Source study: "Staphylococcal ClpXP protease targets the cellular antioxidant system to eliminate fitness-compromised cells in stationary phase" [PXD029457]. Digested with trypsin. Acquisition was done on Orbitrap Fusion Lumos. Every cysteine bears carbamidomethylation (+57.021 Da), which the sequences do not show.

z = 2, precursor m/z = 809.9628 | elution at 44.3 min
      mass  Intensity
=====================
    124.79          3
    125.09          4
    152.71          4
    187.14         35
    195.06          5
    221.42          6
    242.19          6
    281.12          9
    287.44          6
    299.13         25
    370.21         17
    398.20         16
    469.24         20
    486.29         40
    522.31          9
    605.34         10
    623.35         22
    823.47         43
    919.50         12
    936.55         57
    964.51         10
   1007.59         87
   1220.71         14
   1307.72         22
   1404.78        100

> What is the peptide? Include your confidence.
TIPSNVAITVHPELK (confidence 0.99)

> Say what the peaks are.
y13 = 1404.78 | y9 = 1007.59 | y8 = 936.55 | y7 = 823.47 | y4 = 486.29 | a2 = 187.14 | int. PSN = 299.13 | y5 = 623.35 | y12 = 1307.72 | int. PSNVA = 469.24 | int. PSNV = 398.20 | y11 = 1220.71 | y5-H2O = 605.34 | int. PSN-H2O = 281.12 | y2-H2O = 242.19

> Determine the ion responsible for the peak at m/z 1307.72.
m/z 1307.72, ion y12, the last 12 residues (SNVAITVHPELK), charge 1+.

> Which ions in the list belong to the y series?
y4, y5, y7, y8, y9, y11, y12 and y13.

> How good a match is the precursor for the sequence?
Theoretical m/z 809.9618; mass error +1.3 ppm.

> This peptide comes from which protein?
Isoleucine--tRNA ligase (ileS, P41972), residues 236 to 250; number of other genes with the same peptide: 3.